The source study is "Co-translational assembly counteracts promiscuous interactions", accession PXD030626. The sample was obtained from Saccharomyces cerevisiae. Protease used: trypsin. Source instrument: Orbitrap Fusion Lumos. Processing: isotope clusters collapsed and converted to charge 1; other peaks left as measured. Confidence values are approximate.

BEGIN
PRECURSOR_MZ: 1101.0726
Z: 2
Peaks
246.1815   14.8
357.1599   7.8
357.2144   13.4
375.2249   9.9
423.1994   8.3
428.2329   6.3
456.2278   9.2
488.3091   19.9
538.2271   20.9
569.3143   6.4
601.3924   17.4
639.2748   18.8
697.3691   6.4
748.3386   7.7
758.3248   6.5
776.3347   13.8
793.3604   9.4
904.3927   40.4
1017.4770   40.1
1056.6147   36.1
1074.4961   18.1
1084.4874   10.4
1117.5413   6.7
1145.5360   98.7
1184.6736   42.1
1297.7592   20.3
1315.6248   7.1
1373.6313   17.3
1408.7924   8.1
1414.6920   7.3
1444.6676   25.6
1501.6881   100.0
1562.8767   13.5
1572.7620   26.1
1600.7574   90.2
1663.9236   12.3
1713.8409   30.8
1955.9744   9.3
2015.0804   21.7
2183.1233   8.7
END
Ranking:
1. ADVHDTHQIGAPMAGVIIEVK (prob. 0.99)
PTMs: none; Intensity explained: 94%; Bonds covered: 16 of 20
Explained peaks: {"1501.6881": "b15", "1145.5360": "b11", "1600.7574": "b16", "1184.6736": "y12", "904.3927": "b8", "1017.4770": "b9", "1056.6147": "y10", "1713.8409": "b17", "1572.7620": "a16", "1444.6676": "b14", "2015.0804": "y19", "538.2271": "b5", "1297.7592": "y13", "488.3091": "y4", "639.2748": "b6", "1074.4961": "b10", "601.3924": "y5", "1373.6313": "b13", "246.1815": "y2", "776.3347": "b7", "1562.8767": "y15", "357.2144": "y3-H2O", "1663.9236": "y16", "375.2249": "y3", "1955.9744": "b19", "456.2278": "internal-PMAGV", "423.1994": "b4", "1408.7924": "y14-NH3", "357.1599": "internal-GAPM", "748.3386": "a7", "1117.5413": "a11", "758.3248": "b7-H2O", "569.3143": "internal-PMAGVI"}